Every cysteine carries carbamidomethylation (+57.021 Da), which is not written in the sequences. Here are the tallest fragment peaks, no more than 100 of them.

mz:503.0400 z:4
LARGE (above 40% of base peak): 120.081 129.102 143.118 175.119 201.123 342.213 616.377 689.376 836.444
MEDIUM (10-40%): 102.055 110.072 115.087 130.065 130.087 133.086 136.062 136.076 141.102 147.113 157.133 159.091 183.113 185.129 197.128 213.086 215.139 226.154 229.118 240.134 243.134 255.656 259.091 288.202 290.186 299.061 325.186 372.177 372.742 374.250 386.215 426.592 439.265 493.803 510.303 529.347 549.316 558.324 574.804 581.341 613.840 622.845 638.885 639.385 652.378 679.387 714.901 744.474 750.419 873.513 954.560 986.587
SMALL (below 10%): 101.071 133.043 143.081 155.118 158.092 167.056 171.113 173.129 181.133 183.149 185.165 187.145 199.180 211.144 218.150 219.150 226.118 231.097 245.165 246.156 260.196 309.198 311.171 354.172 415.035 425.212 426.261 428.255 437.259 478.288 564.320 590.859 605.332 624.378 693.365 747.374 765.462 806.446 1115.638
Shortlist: {"KVNPAAALEELEKIEKAR": "99%"}
Elemental formula: C88H153N25O28
Calculated mass: 2008.1317 Da
Backbone bonds with an ion: 14 of 17
Protein's organism: Homo sapiens
Observed mass: 2008.131 Da
Order not fixed by the main ion series: K1-N3, I14-E15
Peak labels: immonium E at 102.055, y1-NH3+ at 158.092, y1+ at 175.119, b2-NH3+ at 211.144, internal PAA at 240.134, y2+ at 246.156, b5++ at 255.656, internal VNP at 311.171, b3-NH3+ at 325.186, b3+ at 342.213, internal LEE at 372.177, y6++ at 372.742, y3+ at 374.250, y7-H2O++ at 428.255, y7++ at 437.259, b4+ at 439.265, y8++ at 493.803, b5+ at 510.303, y9-H2O++ at 549.316, y9++ at 558.324, b6-NH3+ at 564.320, b6+ at 581.341, y10-H2O++ at 613.840, y5+ at 616.377, y10++ at 622.845, a7+ at 624.378, b7+ at 652.378, y11++ at 679.387, y12++ at 714.901, y6+ at 744.474, y13++ at 750.419, b8+ at 765.462, y7+ at 873.513, y9+ at 1115.638

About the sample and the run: The sample derives from Homo sapiens. Enzymatic digestion was performed using trypsin. Which fragmentation method? HCD.